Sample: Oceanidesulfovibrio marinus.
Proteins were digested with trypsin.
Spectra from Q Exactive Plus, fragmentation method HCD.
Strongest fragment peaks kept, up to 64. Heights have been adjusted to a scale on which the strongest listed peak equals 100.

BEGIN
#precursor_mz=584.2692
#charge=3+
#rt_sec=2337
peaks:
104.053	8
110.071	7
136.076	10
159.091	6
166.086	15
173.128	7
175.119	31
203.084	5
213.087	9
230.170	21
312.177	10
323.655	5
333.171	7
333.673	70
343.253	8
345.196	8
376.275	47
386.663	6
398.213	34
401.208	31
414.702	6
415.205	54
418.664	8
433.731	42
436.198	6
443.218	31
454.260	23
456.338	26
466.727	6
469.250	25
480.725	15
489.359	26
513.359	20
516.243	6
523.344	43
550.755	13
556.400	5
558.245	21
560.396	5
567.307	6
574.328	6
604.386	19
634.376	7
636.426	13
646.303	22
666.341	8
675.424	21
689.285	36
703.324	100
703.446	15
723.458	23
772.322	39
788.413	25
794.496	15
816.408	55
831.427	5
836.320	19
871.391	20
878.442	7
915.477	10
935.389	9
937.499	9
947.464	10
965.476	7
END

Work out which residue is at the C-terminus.
Arginine [R].

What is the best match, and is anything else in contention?
(+229.16)-DWDGIVM(+15.99)MDMHR [fairly confident, 95%]

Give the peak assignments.
- 104.053: M immonium
- 110.071: H immonium
- 159.091: W immonium
- 175.119: y1
- 230.170: intact tag
- 312.177: y2
- 345.196: b1
- 386.663: y6-CH4SO(2+)
- 418.664: y6(2+)
- 443.218: y3
- 558.245: y4
- 646.303: b3
- 689.285: y5
- 703.324: b4
- 772.322: y6-CH4SO
- 788.413: a5
- 816.408: b5
- 836.320: y6
- 871.391: y7-CH4SO
- 915.477: b6
- 935.389: y7

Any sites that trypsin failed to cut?
There are none.

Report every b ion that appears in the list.
b1, b3, b4, b5 and b6.

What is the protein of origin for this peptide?
4Fe-4S dicluster domain-containing protein (E8L03_20395, A0ABX6NLN1), residues 149 to 160; the same sequence is also encoded elsewhere (other genes: 1).